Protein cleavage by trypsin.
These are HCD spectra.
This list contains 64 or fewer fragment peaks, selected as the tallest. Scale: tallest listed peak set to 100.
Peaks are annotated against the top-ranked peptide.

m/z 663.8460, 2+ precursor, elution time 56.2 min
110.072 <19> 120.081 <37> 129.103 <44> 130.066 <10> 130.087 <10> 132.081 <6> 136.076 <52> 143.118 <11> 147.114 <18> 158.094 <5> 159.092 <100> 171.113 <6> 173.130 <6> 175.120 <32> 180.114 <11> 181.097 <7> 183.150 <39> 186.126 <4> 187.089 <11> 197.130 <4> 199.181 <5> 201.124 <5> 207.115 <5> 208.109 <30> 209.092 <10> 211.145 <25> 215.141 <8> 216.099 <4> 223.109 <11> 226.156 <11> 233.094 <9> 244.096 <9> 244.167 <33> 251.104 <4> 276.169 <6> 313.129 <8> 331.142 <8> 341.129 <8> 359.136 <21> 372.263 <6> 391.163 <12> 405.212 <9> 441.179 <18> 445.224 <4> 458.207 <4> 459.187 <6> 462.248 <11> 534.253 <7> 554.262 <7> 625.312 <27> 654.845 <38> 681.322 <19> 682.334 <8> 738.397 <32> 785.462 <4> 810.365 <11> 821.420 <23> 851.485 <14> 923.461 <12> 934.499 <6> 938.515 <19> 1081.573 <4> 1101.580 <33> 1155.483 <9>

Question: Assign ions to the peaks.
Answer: y1 +R = 175.12, y2 +T = 276.17, y3 +W = 462.25, y4 +Y = 625.31, y5 +L = 738.40, y6 +L = 851.49, y7 +S = 938.52, y8 +Y = 1101.58, y1-NH3 = 158.09, y3-NH3 = 445.22, b2-H2O = 208.11, b2-NH3 = 209.09, b4-H2O = 458.21, b4-NH3 = 459.19, parent-H2O^2+ = 654.85, internal SL-CO = 173.13, internal SL = 201.12, internal YS-CO = 223.11, internal YS-H2O = 233.09, internal YS = 251.10, immonium Y = 136.08, immonium W = 159.09

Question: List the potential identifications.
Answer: {"QPYSLLYWTR": 0.99}

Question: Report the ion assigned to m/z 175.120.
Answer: The identity of the m/z 175.120 peak is y1: the last residue (R), charge 1+.

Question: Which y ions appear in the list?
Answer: y1, y2, y3, y4, y5, y6, y7 and y8.

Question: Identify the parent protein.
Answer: SET domain-containing protein (LOC123145349, A0A3B6QHJ6), residues 179 to 188; number of other genes with the same peptide: 3.

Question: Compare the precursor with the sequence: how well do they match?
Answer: The mass error is +0.5 ppm, as the calculated m/z is 663.8457.